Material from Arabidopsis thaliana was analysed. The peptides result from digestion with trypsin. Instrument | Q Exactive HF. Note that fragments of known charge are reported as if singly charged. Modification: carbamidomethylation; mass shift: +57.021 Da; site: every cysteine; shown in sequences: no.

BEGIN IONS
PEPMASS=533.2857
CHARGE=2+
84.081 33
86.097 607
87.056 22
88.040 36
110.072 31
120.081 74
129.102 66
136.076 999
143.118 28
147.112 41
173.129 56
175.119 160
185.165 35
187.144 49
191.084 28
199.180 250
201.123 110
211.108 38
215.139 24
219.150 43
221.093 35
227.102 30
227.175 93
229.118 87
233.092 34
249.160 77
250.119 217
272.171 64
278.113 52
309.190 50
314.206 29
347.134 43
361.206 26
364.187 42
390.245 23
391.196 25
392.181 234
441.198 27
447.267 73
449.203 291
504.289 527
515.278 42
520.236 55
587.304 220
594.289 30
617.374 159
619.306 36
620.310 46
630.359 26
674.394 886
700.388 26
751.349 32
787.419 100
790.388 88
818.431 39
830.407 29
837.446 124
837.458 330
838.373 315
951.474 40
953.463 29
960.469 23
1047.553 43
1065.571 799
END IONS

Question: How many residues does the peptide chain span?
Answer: A total of 9 residues.

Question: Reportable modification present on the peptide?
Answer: Nope.

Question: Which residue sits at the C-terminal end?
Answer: Lysine (K)

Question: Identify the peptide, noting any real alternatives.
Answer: EVYGLRNSK [probable]

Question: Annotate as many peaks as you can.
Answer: 147.112 is y_1, 504.289 is y_4, 617.374 is y_5, 309.190 is y_5++, 674.394 is y_6, 837.458 is y_7, 229.118 is b_2, 392.181 is b_3, 449.203 is b_4, 129.102 is y_1-H2O, 211.108 is b_2-H2O, 201.123 is a_2, 364.187 is a_3, 1065.571 is prec, 221.093 is int. YG, 84.081 is Imm-K-NH3, 86.097 is Imm-L/I, 87.056 is Imm-N, 136.076 is Imm-Y